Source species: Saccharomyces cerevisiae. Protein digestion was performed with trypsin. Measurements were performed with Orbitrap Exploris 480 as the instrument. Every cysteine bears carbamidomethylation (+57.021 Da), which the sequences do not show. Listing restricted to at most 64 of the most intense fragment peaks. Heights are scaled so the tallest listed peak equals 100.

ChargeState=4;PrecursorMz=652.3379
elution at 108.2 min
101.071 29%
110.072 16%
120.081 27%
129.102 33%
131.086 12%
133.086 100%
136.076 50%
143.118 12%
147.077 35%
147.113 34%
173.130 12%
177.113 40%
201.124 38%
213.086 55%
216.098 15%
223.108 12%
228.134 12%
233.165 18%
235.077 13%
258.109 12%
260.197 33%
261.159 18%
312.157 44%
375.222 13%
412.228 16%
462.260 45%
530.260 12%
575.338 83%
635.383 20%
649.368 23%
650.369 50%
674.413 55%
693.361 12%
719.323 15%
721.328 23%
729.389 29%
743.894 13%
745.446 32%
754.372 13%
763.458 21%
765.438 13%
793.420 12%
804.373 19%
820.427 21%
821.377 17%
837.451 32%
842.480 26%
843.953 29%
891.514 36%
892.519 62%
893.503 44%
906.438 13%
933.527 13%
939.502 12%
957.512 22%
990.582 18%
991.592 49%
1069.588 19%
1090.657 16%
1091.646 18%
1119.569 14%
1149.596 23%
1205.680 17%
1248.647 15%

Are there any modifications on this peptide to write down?
Nope.

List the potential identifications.
LSQNSYGAVTVTHVDTSTAVLSDLK - high, 99%

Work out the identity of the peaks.
* 101.071 = imm(Q)
* 110.072 = imm(H)
* 129.102 = y1-H2O
* 136.076 = imm(Y)
* 147.113 = y1
* 173.130 = a2
* 201.124 = b2
* 228.134 = GAV internal
* 260.197 = y2
* 312.157 = b3-NH3
* 375.222 = y3
* 462.260 = y4
* 530.260 = b5
* 575.338 = y5
* 674.413 = y6
* 693.361 = y13(2+)
* 743.894 = y14(2+)
* 745.446 = y7
* 793.420 = y15(2+)
* 821.377 = b8
* 843.953 = y16(2+)
* 933.527 = y9
* 957.512 = y19(2+)
* 1149.596 = y11
* 1248.647 = y12

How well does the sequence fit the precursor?
Expected m/z 652.3382; deviation -0.4 ppm.

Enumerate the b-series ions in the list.
b2, b5 and b8.

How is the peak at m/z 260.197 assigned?
The peak at m/z 260.197 is the ion y2, which here means the last 2 residues (LK), charge 1+.